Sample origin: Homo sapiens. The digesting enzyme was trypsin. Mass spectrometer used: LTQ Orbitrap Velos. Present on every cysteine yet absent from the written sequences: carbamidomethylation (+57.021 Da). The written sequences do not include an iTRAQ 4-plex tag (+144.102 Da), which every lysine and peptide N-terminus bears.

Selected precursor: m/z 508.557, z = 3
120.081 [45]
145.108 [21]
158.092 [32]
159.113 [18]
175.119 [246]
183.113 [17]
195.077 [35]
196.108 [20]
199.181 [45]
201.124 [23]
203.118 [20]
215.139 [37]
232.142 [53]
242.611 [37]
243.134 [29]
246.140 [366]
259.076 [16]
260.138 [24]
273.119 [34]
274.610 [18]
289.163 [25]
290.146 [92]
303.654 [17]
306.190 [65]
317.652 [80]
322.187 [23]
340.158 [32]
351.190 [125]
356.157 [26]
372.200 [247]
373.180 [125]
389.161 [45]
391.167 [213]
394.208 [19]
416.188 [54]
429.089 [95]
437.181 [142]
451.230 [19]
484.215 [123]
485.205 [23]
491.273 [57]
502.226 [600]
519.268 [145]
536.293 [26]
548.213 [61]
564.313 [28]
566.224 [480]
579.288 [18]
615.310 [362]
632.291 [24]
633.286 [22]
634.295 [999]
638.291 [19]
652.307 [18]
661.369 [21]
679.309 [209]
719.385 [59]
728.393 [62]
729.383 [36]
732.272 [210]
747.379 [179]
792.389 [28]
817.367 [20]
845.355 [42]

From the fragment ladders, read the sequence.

Charge 3+ and m/z 508.557 put the neutral mass of the precursor at 1522.649 Da.

Here is the y series, read from the C-terminus and starting from water plus a proton (19.018):
y1 175.119: +156.101 = R
y2 290.146: +115.027 = D
y3 437.181: +147.035 = M(+15.99)
y4 566.224: +129.043 = E
y5 679.309: +113.085 = L/I
y6 792.389: +113.080 = L/I
Mass difference, last y ion to MH+: 731.27 = an unresolved gap

b series (read from the N-terminus; start 1.007, a proton):
b1 232.142: +231.135 = S with the terminal +144.10
b2 289.163: +57.021 = G
b ion 732.272: +443.109 = an unresolved gap
b ion 845.355: +113.083 = L/I

That gives SG[443.109]LLEM[Oxidation]DR; these steps do not settle the rest. Leu and Ile weigh the same, so both are written L.

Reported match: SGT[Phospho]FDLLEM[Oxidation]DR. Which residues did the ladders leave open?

The gap of 443.109 is T[Phospho]FD, calculated 443.109.
Calculated mass 1522.650 Da; observed 1522.649 Da.

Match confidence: confident, 99%
Marked peaks:
ion	m/z
Imm-F	120.081
intact tag	145.108
y1-NH3+	158.092
y1+	175.119
int LE-CO	215.139
b1+	232.142
int LE	243.134
y2-NH3+	273.119
y4-H2O++	274.610
b2+	289.163
y2+	290.146
y5++	340.158
b3-H3PO4+	372.200
y3-CH4SO+	373.180
y3+	437.181
y4-CH4SO+	502.226
b4-H3PO4+	519.268
y4-H2O+	548.213
y4+	566.224
y5-CH4SO+	615.310
b5-H3PO4+	634.295
y5+	679.309
y6-CH4SO+	728.393
b5+	732.272
b6-H3PO4+	747.379
y6+	792.389
a6+	817.367
b6+	845.355